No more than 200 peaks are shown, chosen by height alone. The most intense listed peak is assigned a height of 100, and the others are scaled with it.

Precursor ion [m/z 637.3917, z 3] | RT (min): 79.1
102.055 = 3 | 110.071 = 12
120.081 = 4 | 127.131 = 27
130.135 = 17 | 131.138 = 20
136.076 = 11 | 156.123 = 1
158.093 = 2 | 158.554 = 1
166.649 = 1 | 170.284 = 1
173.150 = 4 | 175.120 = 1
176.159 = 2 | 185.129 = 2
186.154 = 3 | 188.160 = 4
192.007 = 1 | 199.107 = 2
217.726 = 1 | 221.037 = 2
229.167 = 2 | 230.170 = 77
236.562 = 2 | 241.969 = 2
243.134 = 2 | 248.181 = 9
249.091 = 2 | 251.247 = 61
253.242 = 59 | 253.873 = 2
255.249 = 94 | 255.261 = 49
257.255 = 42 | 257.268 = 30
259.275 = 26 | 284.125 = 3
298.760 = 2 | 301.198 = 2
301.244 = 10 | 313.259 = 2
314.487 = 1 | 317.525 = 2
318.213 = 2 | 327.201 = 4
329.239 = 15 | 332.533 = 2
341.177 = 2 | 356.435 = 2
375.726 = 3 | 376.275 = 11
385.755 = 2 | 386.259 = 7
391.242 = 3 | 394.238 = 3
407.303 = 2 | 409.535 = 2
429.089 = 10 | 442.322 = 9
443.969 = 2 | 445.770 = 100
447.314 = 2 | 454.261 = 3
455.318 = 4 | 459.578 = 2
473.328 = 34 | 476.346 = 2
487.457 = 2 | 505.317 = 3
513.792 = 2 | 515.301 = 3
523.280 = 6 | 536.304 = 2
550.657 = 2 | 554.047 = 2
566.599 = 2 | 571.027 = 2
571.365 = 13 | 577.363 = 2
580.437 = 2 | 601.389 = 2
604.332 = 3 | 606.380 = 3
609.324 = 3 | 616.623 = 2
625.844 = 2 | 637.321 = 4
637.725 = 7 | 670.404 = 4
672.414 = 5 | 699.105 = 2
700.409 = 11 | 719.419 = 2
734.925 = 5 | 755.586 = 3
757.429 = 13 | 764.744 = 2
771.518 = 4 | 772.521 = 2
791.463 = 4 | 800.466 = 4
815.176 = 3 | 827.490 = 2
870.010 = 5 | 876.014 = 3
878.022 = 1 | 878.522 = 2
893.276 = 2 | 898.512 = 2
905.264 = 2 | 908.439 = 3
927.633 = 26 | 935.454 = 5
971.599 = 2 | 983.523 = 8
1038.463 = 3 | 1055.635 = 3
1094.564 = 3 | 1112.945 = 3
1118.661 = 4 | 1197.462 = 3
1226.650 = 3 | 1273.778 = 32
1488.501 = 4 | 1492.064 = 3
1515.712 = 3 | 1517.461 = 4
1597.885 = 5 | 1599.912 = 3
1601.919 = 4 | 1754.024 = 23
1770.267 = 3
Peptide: (tmt)-VIEEGPEPK(tmt)PK(tmt), probability 0.99
Precursor mass error: +2.1 ppm
Explained intensity: 28%
Backbone bonds with an ion: 8 of 10
Measured neutral mass: 1909.153 Da
Order taken from the database: P6-E7, P8-K9
Annotation: 102.06 -> imm(E), 127.13 -> reporter ion, 130.14 -> reporter ion, 131.14 -> reporter ion, 230.17 -> tag ion, 301.24 -> a1, 329.24 -> b1, 376.28 -> y1, 442.32 -> b2, 455.32 -> y2-18, 473.33 -> y2, 571.37 -> b3, 670.40 -> y8(2+), 672.41 -> a4, 700.41 -> b4, 719.42 -> b9(2+), 734.93 -> y9(2+), 757.43 -> b5, 791.46 -> y10(2+), 927.63 -> y4, 983.52 -> b7

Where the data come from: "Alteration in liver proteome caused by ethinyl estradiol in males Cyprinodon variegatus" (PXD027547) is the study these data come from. Sample origin: Cyprinodon variegatus. Recorded for this sample: run type: fraction series; material: liver; sex: male; TMT mix: 5 ethinyl estradiol 100 ng/L pools and 5 solvent control (DMSO) pools; time: 7 days exposure. Protein digestion was performed with trypsin. Acquired on LTQ Orbitrap Elite.